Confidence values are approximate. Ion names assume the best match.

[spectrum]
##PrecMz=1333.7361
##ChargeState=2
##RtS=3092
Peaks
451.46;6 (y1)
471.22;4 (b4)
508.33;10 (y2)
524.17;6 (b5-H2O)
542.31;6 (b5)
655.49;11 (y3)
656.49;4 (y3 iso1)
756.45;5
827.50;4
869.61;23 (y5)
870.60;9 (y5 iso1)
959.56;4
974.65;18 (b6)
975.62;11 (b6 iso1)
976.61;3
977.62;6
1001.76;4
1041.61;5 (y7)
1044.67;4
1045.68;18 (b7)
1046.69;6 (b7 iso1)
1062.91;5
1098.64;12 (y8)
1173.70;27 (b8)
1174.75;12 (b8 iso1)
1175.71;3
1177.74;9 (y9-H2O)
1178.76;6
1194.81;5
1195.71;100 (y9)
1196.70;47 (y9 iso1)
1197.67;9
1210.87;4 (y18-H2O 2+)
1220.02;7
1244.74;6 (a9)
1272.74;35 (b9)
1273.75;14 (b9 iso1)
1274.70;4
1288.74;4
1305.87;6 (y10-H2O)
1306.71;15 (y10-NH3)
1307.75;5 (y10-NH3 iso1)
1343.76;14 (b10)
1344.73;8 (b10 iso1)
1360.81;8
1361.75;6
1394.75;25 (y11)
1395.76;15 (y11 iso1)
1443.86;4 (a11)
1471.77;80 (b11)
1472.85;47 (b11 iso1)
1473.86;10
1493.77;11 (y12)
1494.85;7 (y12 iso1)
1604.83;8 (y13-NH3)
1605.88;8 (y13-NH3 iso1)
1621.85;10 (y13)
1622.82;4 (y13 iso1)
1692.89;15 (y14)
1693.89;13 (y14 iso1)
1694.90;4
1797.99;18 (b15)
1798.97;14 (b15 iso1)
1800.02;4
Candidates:
1. [Acetyl]-ADEIAK[iTRAQ8plex]AQVAQPGGDTIFGK[iTRAQ8plex] [0.99]
Modified residues: acetylation on the N-terminus, an iTRAQ 8-plex tag on K6 and an iTRAQ 8-plex tag on K20; Backbone bonds with an ion: 14 of 19; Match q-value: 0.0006; From protein: Adenosine 5'-monophosphoramidase HINT1 (Hint1, P62959); Residues the ladder does not order: A1-I4, G14-D15, T16-I17

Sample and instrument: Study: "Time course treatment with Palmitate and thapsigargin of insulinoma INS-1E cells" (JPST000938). Sample species: Rattus rattus. Sample conditions: material: INS-1E insulinoma cells; strain: INS-1E. Enzymatic digestion was performed using trypsin. Acquisition: CID on LTQ Orbitrap Velos. Fragment tolerance: 0.5 m/z.